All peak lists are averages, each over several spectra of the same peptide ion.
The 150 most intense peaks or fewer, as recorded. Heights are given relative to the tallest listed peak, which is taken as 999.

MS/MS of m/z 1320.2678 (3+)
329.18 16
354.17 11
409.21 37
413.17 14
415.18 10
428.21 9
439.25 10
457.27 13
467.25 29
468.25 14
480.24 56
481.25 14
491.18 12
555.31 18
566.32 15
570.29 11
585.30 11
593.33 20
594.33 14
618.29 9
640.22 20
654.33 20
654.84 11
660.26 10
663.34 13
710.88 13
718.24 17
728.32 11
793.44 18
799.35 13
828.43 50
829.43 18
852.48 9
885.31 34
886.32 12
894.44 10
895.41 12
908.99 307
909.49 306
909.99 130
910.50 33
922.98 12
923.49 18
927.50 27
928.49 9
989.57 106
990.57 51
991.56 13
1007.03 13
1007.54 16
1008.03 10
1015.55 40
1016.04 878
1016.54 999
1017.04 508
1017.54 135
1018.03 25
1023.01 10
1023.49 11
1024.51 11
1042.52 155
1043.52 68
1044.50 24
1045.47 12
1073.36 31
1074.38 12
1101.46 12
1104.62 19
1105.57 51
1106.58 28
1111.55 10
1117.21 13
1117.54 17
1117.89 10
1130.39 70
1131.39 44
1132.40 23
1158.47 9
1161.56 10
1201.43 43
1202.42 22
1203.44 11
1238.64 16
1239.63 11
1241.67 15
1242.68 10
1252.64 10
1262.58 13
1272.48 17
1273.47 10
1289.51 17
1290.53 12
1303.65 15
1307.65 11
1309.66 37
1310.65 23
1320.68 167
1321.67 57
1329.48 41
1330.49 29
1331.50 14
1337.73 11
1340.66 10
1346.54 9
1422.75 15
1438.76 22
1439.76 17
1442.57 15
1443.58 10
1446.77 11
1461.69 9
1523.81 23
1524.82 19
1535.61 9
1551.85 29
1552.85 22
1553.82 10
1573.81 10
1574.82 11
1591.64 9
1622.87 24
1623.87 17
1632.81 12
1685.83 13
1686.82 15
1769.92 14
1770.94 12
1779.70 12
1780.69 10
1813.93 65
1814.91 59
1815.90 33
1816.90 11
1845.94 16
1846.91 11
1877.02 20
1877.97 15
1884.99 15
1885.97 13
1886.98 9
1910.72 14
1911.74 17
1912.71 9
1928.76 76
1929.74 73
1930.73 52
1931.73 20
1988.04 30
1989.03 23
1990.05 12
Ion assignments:
1309.66 → y11
1622.87 → y14
1813.93 → b16
1310.65 → y11+i
1623.87 → y14+i
1814.91 → b16+i
What it could be: {"NDFQADDADLSDYTNKSYGTDVTLGFPINEYNSLR": 0.60}

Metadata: Source organism: Escherichia coli. Note that fragmentation was by HCD. Low-resolution MS/MS; allow 0.5 m/z on fragment masses.